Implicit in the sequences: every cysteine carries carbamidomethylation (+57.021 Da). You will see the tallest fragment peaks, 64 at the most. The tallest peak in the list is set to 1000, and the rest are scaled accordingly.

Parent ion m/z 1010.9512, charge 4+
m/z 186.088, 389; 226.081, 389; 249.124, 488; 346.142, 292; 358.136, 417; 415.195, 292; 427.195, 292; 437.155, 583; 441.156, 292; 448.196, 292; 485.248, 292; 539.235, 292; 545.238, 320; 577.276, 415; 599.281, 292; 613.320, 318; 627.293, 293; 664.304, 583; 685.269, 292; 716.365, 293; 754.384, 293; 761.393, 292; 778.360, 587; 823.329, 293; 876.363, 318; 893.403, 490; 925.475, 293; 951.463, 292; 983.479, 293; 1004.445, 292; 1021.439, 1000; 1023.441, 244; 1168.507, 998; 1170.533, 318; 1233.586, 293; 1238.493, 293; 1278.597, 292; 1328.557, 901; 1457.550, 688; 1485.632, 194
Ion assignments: y(4) at 577.276 | y(5) at 664.304 | y(6) at 778.360 | y(8) at 1021.439 | y(9) at 1168.507 | y(10) at 1328.557 | y(11) at 1457.550 | b(17) 2+ at 925.475 | internal-ENN at 358.136 | internal-QNTA at 415.195
Possible identities:
- LSLQNTAEIQHCLVNAGDVGCGVFECFENNSCEIR (60%)
Observed mass: 4039.776 Da

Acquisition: Sample origin: Homo sapiens. Cleavage enzyme: trypsin. Measured on TripleTOF 5600.